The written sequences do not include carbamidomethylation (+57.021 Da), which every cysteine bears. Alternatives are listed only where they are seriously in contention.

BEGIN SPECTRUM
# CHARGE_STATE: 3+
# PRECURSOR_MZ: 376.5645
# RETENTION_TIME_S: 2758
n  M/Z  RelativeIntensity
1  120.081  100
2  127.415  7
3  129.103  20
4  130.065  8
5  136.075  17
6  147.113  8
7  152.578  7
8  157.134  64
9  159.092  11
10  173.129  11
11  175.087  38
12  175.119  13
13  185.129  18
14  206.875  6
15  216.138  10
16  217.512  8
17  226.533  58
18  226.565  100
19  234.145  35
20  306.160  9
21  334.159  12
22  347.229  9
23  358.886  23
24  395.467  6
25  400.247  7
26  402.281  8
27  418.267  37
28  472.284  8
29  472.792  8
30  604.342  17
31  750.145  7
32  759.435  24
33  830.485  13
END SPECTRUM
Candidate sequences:
- AILAELDKVR: 99%
Theoretical neutral mass: 1126.6710 Da; Precursor error: +0.6 ppm; Intensity explained: 20%; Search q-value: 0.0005; From protein: Peptidyl-prolyl cis-trans isomerase D (FOMPIDRAFT_161848, S8EJ09); Location: 346-355; Precursor neutral mass: 1126.672 Da; Stretches of unproven order: A1-I2, E5-D7, K8-V9
Peak labels: 175.12: y1; 402.28: y3; 759.44: y6; 830.49: y7; 472.28: y8²⁺; 185.13: b2; 157.13: a2

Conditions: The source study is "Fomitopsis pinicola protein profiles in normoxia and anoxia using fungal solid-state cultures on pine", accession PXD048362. Sample: Fomitopsis pinicola. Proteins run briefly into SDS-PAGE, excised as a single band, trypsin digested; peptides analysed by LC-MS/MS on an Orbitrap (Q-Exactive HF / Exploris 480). Enzyme: trypsin. Spectra were acquired on Orbitrap Exploris 480.